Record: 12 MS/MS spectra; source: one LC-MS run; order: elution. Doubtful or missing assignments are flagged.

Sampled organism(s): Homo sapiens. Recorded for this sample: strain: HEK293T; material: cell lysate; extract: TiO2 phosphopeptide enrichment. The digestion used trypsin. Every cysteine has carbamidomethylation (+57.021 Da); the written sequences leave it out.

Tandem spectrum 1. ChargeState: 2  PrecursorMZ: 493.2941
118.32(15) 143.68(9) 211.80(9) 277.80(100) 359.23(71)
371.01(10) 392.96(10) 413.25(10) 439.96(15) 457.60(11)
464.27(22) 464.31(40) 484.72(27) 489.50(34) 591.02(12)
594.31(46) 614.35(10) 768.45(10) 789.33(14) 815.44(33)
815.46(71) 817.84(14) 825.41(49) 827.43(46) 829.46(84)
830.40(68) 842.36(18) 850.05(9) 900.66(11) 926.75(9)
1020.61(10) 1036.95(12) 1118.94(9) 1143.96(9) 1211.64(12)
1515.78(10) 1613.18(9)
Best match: no reliable match

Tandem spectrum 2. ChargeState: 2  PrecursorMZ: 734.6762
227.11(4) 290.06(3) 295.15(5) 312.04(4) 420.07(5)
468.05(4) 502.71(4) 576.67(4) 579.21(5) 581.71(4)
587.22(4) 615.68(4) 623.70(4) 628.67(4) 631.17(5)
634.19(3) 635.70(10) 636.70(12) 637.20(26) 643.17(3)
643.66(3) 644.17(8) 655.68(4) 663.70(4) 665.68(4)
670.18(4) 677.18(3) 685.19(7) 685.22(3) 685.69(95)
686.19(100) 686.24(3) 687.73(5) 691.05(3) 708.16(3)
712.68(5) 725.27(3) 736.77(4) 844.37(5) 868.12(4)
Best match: no peptide assigned

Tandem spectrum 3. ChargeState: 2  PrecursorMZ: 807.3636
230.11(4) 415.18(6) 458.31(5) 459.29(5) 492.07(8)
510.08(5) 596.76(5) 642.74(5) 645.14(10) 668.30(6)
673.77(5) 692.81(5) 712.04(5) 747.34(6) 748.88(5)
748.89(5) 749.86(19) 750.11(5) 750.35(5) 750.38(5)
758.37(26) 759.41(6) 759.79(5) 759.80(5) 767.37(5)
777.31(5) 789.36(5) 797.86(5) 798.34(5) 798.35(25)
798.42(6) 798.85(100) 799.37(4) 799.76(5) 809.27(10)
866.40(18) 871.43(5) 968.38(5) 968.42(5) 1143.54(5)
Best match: QTETSVNASRS[Phospho]PEK, about even; alternatively QTETSVNAS[Phospho]RSPEK, less likely
Matched peaks under the best match: b2 = 230.11, y12++ = 692.81, precursor-H3PO4++ = 758.37, precursor-H2O++ = 798.35, precursor-NH3++ = 798.85, y8 = 968.42, b11-H3PO4 = 1143.54

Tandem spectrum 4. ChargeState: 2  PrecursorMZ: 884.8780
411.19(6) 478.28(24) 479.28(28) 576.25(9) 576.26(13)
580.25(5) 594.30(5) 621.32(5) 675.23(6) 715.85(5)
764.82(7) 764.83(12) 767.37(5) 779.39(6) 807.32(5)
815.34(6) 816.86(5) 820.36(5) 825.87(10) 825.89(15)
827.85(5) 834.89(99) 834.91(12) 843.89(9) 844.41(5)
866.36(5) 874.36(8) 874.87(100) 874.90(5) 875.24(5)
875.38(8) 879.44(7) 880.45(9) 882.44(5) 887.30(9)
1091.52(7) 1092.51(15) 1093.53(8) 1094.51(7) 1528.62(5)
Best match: KHES[Phospho]DPDERDYGLK, less likely
Matched peaks: y7 = 880.45, y9 = 1092.51

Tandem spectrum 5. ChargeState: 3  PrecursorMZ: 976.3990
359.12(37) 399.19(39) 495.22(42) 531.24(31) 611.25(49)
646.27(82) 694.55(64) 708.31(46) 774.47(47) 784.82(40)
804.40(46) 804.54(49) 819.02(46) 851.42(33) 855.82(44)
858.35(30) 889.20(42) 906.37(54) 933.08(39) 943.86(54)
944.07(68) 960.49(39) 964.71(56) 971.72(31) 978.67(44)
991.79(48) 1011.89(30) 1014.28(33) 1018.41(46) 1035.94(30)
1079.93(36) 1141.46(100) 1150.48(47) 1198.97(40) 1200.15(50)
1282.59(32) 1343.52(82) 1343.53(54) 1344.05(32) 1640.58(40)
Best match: LQDSSDPDTGSEEEGSSRLS[Phospho]PPHS[Phospho]PR, less likely; alternatively LQDSSDPDTGSEEEGSS[Phospho]RLSPPHS[Phospho]PR, less likely; alternatively LQDSSDPDTGSEEEGS[Phospho]SRLSPPHS[Phospho]PR, less likely; alternatively LQDSSDPDTGS[Phospho]EEEGSSRLSPPHS[Phospho]PR, less likely
Matched peaks under the best match: b5 = 531.24, b6 = 646.27, b8 = 858.35, y20++ = 1141.46, y21++ = 1198.97, y24++ = 1343.52, b13-H2O = 1343.53

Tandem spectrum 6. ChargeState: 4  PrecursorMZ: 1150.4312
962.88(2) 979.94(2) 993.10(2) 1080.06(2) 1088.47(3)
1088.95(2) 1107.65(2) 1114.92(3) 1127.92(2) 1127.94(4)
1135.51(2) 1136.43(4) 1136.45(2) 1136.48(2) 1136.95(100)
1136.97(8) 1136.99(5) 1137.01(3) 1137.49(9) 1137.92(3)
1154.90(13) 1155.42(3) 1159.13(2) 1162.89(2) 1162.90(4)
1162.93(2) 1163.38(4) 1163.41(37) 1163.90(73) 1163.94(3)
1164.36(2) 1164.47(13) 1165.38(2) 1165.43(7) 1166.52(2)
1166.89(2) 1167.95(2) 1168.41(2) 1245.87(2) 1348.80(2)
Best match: not identified

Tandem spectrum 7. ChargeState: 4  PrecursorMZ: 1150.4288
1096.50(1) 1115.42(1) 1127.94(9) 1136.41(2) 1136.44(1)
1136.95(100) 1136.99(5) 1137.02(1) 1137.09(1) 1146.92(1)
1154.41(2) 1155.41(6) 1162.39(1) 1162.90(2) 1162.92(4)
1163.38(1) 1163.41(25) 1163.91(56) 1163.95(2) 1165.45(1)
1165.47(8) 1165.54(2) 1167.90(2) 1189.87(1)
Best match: unidentified

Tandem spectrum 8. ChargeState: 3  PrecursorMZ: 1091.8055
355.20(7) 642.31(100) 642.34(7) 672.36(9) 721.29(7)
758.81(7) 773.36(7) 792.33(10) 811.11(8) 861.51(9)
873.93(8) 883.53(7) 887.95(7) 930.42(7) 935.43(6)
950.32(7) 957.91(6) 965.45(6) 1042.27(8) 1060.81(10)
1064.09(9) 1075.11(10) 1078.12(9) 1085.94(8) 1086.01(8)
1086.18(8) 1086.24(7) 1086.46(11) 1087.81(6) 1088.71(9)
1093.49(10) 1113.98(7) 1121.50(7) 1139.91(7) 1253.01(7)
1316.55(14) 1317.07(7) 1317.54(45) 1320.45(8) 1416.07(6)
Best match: ITETGAVKPTGECSGEQSPDTNY[Phospho]EPPGEDK, about even; alternatively ITETGAVKPTGECSGEQS[Phospho]PDTNYEPPGEDK, less likely; alternatively ITETGAVKPTGECSGEQSPDT[Phospho]NYEPPGEDK, less likely
Matched peaks under the best match: y6 = 642.31, b7 = 672.36, y12++ = 721.29, b19++ = 965.45, b22-H2O++ = 1121.50, b24++ = 1316.55

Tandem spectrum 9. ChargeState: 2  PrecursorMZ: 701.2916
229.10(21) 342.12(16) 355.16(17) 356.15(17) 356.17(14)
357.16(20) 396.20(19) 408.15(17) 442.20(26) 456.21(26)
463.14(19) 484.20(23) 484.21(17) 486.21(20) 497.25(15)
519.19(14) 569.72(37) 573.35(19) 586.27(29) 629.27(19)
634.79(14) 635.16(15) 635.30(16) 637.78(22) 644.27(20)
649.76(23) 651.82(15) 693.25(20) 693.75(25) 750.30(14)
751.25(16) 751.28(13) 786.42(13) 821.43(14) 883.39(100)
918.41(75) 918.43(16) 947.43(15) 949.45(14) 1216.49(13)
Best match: NASDMPETITS[Phospho]R, about even; alternatively NASDMPETIT[Phospho]SR, less likely; alternatively NASDMPET[Phospho]ITSR, less likely
Matched peaks under the best match: y2 = 342.12, y7++ = 442.20, b5 = 519.19, y11++ = 644.27, y7 = 883.39, y10 = 1216.49

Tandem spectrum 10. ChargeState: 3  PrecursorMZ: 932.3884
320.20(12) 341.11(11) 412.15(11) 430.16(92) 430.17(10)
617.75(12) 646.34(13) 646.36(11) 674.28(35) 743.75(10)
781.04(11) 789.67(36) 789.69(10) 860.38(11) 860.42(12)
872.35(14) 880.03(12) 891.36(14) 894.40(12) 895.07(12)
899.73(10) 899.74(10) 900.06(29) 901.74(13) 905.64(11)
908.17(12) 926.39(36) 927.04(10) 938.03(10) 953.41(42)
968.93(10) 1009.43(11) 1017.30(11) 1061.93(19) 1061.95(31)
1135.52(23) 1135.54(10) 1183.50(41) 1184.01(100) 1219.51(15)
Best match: GEGDAPFSEPGTTSTQRPS[Phospho]S[Phospho]PETATK, less likely; alternatively GEGDAPFSEPGTTS[Phospho]TQRPSS[Phospho]PETATK, less likely; alternatively GEGDAPFSEPGTT[Phospho]STQRPSS[Phospho]PETATK, less likely; alternatively GEGDAPFSEPGT[Phospho]TSTQRPSS[Phospho]PETATK, less likely
Matched peaks under the best match: b4-H2O = 341.11, b5-H2O = 412.15, b5 = 430.16, y6 = 646.34, b7 = 674.28, b9-H2O = 872.35, precursor-H3PO4+++ = 899.73, precursor-H3PO4+++ 13C = 900.06, precursor-H2O+++ = 926.39, y17++ = 953.41, y10-H3PO4 = 1135.52, y21++ = 1183.50, y21++ 13C = 1184.01

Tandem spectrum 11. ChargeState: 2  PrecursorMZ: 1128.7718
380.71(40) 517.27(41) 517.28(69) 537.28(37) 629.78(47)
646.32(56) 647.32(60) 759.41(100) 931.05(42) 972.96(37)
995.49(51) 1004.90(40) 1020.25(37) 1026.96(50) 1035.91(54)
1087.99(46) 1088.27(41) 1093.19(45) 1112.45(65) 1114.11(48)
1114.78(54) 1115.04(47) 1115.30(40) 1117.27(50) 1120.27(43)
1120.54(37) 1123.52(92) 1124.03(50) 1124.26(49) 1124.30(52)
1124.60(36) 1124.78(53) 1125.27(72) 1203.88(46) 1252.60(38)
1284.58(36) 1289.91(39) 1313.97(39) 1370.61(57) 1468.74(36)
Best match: no peptide assigned

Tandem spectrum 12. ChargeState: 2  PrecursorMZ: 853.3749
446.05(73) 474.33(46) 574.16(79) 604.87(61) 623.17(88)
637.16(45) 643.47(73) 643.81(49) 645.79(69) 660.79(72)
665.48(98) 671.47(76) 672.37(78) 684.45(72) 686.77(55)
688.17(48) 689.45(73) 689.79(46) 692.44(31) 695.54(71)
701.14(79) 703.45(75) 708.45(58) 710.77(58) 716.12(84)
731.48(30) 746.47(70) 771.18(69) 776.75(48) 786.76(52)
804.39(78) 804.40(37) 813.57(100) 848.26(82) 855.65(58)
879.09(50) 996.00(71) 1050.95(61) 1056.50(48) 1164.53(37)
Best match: unknown